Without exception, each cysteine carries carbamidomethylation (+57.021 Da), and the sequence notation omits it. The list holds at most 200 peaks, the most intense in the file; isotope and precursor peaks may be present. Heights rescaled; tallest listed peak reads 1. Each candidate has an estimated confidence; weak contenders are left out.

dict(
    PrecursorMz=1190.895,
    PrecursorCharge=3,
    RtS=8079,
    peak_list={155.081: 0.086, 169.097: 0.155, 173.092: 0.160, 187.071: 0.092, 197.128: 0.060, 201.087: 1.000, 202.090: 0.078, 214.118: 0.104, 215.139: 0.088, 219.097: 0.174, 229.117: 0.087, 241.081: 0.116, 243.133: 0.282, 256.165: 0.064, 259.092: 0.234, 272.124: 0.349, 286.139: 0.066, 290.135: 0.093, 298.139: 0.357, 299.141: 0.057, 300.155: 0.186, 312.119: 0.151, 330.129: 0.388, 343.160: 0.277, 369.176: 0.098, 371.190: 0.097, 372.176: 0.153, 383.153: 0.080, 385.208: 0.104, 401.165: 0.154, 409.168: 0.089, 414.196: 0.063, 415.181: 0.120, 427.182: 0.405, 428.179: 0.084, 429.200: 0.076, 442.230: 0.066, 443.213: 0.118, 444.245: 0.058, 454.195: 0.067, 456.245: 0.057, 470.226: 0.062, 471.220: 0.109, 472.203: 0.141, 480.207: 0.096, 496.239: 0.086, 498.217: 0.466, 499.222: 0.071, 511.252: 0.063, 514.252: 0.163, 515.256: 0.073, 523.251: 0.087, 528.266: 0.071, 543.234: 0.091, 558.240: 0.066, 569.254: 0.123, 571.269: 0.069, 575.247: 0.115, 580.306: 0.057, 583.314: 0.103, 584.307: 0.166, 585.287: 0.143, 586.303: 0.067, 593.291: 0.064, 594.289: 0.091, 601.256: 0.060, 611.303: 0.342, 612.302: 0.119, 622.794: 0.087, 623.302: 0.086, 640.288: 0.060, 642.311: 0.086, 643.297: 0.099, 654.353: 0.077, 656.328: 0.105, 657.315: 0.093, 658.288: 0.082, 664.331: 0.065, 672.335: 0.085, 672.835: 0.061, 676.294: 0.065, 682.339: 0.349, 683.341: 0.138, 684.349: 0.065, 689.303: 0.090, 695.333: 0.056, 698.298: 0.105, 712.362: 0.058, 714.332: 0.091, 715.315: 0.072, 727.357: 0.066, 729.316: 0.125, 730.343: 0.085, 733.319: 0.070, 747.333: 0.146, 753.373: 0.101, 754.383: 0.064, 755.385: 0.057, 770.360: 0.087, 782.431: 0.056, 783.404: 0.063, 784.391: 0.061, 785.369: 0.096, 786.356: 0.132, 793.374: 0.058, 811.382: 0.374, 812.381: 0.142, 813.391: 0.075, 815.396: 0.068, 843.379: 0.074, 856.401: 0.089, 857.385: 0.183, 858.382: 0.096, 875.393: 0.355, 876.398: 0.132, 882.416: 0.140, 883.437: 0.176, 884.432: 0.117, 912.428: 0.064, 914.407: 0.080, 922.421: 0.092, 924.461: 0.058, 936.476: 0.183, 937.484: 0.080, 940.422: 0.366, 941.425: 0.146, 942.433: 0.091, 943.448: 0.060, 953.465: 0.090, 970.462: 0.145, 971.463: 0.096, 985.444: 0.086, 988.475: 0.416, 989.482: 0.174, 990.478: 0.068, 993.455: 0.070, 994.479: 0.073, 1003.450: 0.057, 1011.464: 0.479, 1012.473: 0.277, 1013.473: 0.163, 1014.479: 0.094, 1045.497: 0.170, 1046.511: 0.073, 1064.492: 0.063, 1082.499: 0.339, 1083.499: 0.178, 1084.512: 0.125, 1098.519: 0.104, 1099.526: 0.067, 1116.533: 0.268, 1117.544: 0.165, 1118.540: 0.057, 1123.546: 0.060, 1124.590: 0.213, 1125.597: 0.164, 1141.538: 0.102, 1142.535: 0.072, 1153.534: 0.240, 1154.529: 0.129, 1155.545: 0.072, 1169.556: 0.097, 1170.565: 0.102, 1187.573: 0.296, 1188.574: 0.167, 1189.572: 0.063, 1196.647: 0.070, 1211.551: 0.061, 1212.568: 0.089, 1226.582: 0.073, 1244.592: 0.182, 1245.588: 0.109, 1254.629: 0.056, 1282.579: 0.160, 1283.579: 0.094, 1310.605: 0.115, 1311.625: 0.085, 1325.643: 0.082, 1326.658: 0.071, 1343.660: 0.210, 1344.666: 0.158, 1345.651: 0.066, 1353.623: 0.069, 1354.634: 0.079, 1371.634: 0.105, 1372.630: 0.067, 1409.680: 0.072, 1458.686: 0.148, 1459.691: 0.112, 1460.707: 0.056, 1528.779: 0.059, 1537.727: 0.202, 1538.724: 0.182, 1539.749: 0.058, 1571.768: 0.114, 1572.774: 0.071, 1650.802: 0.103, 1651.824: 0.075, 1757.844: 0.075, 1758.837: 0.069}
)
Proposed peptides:
#1 AALDGM(ox)TAQLGAAGVDLGELEEAPAEEALAEEAAAEA	0.90
Elemental formula: C149H240N38O61S | Calculated monoisotopic mass: 3569.6567 Da | Matched intensity: 45% | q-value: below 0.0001 | From protein: Small ribosomal subunit protein uS2 (rpsB, Q5LRZ4) | Organism: Ruegeria pomeroyi | Residues whose order the peaks leave open: A1-L3, G5-M6, G18-E19, L20-A23, P24-A34, E36-A37
Peak assignments:
mz,ion
219.10,y2
290.14,y3
1371.63,y14
256.17,b3
371.19,b4
575.25,b6
676.29,b7
747.33,b8
875.39,b9
988.48,b10
1045.50,b11
1116.53,b12
1187.57,b13
1244.59,b14
1343.66,b15
1458.69,b16
1571.77,b17
1757.84,b19
201.09,y2-H2O
272.12,y3-H2O
343.16,y4-H2O
414.20,y5-H2O
543.23,y6-H2O
856.40,y9-H2O
1353.62,y14-H2O
511.25,b6-CH4SO
658.29,b7-H2O
729.32,b8-H2O
857.39,b9-H2O
970.46,b10-H2O
1098.52,b12-H2O
1169.56,b13-H2O
1226.58,b14-H2O
1325.64,b15-H2O
214.12,internal AAA
286.14,internal LDG
298.14,internal EAP
300.16,internal ALD
312.12,internal EEA-H2O
330.13,internal EEA
369.18,internal EAPA
372.18,internal ELE
385.21,internal GVDL
401.17,internal AEEA
415.18,internal DLGE
427.18,internal EEAP
429.20,internal GELE
443.21,internal LEEA
498.22,internal PAEEA
611.30,internal PAEEAL
202.09,y2-H2O iso1
299.14,internal EAP iso1
499.22,internal PAEEA iso1
612.30,internal PAEEAL iso1
858.38,b9-H2O iso1
876.40,b9 iso1
971.46,b10-H2O iso1
989.48,b10 iso1
990.48,b10 iso2
1099.53,b12-H2O iso1
1117.54,b12 iso1
1118.54,b12 iso2
1170.57,b13-H2O iso1
1188.57,b13 iso1
1189.57,b13 iso2
1245.59,b14 iso1
1344.67,b15 iso1
1354.63,y14-H2O iso1
1372.63,y14 iso1
1459.69,b16 iso1
1572.77,b17 iso1
1758.84,b19 iso1

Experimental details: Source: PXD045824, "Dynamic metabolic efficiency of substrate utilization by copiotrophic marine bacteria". The study covers Alteromonas macleodii and Ruegeria pomeroyi DSS-3. For digestion, trypsin was used. MS used: Orbitrap Fusion.